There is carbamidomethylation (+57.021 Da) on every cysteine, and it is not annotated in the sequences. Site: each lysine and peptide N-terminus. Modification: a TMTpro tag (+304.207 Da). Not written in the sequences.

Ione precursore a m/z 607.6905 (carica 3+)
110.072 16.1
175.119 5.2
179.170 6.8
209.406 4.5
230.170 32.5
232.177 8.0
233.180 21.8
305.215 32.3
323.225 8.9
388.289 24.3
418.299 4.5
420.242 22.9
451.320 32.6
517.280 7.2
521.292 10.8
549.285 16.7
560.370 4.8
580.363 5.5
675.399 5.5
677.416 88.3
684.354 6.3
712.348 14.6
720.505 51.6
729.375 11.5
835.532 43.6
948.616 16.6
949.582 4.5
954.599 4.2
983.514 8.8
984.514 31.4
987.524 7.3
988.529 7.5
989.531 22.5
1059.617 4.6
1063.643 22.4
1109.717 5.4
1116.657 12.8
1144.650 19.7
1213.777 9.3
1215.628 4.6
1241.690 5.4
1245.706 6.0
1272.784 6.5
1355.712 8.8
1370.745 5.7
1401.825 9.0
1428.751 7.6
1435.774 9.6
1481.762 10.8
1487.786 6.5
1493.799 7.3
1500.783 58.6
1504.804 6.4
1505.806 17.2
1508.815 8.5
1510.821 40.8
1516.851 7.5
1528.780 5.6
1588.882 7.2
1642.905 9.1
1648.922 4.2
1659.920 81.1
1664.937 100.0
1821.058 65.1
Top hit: DEYKPEK, 0.99
PTMs: only the fixed ones
Chemical formula: C64[13C]21H136N12[15N]6O24
Theoretical neutral mass: 1820.0502 Da
Mass error: -0.3 ppm
Backbone bonds with an ion: 6 of 6
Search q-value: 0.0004
Organism: Python bivittatus
Residues the ladder does not order: none
Fragment annotation:
ion	m/z
intact tag	305.215
b1	420.242
y1	451.320
a2	521.292
b2	549.285
y2	580.363
y3	677.416
a3	684.354
b3	712.348
y4	1109.717
a4	1116.657
b4	1144.650
y5	1272.784
b6	1370.745
y6	1401.825
parent	1821.058

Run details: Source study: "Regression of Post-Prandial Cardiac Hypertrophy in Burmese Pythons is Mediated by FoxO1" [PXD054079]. Sample organism: Python bivittatus. Sample conditions: material: heart ventricle tissue; mixed: pooled feeding timepoints (TMT multiplex). The proteins had been digested by trypsin. The peptides were measured on Q Exactive HF-X. Fragment m/z values are singly charged equivalents where a charge could be assigned, and as recorded otherwise.